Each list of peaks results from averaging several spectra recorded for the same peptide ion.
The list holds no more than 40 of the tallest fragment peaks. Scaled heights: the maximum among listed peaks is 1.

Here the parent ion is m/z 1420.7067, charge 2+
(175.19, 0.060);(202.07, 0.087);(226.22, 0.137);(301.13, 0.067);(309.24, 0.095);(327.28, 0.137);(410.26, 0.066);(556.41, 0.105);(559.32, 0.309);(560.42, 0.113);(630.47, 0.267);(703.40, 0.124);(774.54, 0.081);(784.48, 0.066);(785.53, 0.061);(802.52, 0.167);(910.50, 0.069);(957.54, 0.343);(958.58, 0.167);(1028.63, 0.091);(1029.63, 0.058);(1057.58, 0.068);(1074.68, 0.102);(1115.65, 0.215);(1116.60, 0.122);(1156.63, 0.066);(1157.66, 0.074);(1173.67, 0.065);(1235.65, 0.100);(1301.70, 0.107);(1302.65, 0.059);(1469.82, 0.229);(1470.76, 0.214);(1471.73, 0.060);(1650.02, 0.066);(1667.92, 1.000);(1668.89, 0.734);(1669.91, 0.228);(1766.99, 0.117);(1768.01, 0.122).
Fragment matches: 175.19 is y1, 202.07 is b2, 301.13 is b3, 559.32 is y5, 560.42 is y5 isotope, 630.47 is y6, 910.50 is b9-NH3, 957.54 is y9, 958.58 is y9 isotope, 1028.63 is y10, 1029.63 is y10 isotope, 1057.58 is b10-NH3, 1074.68 is b10, 1115.65 is y11, 1116.60 is y11 isotope, 1156.63 is b11-NH3, 1173.67 is b11, 1301.70 is y13, 1302.65 is y13 isotope, 1469.82 is y15, 1470.76 is y15 isotope, 1650.02 is y17-H2O, 1667.92 is y17, 1668.89 is y17 isotope, 1766.99 is y18, 1768.01 is y18 isotope
Best hit: SNVAPQTTQFVPTPASVSAPTEAPASER [0.90]
Modified residues: none
Chemical formula: C122H194N34O44
Calculated mass: 2839.3988 Da
Matched intensity: 77%
Backbone bonds with an ion: 12 of 27
Order taken from the database: S1-N2, A4-F10, P12-T13, P14-A15, S16-V17, P20-E22, P24-E27

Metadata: Species sampled: Zea mays. Fragmentation used: HCD. Fragment m/z values are accurate only to about 0.5.